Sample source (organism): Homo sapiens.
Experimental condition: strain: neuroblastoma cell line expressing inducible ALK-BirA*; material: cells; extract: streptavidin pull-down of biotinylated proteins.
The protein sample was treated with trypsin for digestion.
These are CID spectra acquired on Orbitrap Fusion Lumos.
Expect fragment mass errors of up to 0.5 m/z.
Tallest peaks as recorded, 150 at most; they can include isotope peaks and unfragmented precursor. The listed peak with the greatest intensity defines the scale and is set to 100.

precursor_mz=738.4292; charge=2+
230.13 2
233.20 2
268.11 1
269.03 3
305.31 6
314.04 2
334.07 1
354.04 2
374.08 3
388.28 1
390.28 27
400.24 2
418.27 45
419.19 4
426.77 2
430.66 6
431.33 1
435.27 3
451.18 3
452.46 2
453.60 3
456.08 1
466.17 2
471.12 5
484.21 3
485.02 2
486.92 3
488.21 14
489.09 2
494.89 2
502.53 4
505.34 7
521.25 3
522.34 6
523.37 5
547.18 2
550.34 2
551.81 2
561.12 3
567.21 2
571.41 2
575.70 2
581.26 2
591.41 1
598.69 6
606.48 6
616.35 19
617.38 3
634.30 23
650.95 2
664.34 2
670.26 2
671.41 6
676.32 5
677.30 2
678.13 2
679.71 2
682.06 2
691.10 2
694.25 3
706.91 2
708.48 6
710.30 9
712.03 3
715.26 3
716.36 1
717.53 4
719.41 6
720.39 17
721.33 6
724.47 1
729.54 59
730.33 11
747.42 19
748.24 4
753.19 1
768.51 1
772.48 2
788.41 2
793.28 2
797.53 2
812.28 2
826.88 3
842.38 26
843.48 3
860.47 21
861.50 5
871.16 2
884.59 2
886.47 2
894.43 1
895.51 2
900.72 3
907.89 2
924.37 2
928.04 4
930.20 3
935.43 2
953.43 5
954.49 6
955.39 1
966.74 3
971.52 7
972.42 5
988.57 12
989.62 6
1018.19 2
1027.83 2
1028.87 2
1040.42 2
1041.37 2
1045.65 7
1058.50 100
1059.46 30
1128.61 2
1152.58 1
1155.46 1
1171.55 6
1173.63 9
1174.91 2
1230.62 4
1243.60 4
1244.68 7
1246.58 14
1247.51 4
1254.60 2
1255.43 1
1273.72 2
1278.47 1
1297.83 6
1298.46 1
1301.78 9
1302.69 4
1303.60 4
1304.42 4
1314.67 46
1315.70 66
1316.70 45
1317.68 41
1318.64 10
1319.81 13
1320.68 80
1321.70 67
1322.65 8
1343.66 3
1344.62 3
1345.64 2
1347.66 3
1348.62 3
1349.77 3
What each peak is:
374.08	y4
488.21	y6 +GG
842.38	y9 +LLQ
1058.50	y11 +SE
418.27	b1 +[TMTpro]-I
505.34	b2 +S
634.30	b3 +E
747.42	b4 +L
860.47	b5 +L
988.57	b6 +Q
1045.65	b7 +G
1173.63	b9 +GA
1230.62	b10 +G
1301.78	b11 +A
953.43	y10-18
954.49	y10-17
390.28	a1
719.41	a4
1273.72	a11
616.35	b3-18 or y7
729.54	precursor-18^2
419.19	b1+i
489.09	y6+i
748.24	b4+i
861.50	b5+i
955.39	y10-17+i
989.62	b6+i
1059.46	y11+i
1302.69	b11+i
Putative IDs:
#1 [TMTpro]-ISELLQGGAGAR	firm
PTMs: a TMTpro tag on the N-terminus; Monoisotopic mass: 1474.8428 Da; Precursor error: +0.7 ppm; Explained intensity: 40%; Source protein: Kinesin-like protein KIF26B (KIF26B, Q2KJY2); Residues: 1808-1819; Organism: Homo sapiens; Order not fixed by the main ion series: none